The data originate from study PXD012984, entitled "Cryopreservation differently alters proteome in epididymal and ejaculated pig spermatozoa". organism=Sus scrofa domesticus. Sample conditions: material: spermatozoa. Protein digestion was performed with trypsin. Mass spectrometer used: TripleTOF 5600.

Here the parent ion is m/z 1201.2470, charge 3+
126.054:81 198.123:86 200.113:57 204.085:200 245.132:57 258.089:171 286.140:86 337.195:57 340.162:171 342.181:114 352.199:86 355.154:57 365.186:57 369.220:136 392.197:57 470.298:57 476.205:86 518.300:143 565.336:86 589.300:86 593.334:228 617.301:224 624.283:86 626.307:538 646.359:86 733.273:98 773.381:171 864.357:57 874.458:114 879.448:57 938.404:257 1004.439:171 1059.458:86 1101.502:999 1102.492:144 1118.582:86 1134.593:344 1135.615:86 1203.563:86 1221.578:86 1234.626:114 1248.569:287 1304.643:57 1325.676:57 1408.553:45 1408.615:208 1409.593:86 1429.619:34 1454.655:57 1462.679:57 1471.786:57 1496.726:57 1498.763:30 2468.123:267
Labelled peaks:
369.22  y3 +PPR
626.31  y5 +PC[Carbamidomethyl]
773.38  y6 +F
1004.44  y8 +C[Carbamidomethyl]A
1101.50  y9 +P
1248.57  y10 +F
1408.62  y11 +C[Carbamidomethyl]
938.40  y15^2
2468.12  y21
518.30  b4
1134.59  b9
352.20  y3-NH3
1498.76  b13-H2O
258.09  internal PC[Carbamidomethyl]
286.14  internal PTS
340.16  internal PQN
342.18  internal PPF
392.20  internal PFF
733.27  internal PC[Carbamidomethyl]AFPC[Carbamidomethyl]
Peptide matches:
1. FLKEPPFFQPPTSPLPQNQC[Carbamidomethyl]FPC[Carbamidomethyl]AFPC[Carbamidomethyl]PPR [90%]
Modifications: carbamidomethylation on C20, carbamidomethylation on C23 and carbamidomethylation on C27
Calculated mass: 3600.7145 Da
Intensity explained: 59%
From protein: Uncharacterized protein (A0A8D1L8S2)
Protein positions: 143-172
Taxon: Sus scrofa
Measured neutral mass: 3600.719 Da
Residues whose order the peaks leave open: F1-E4, P5-Q9, P10-L15, P16-Q19, C23-A24, P26-C27, P28-R30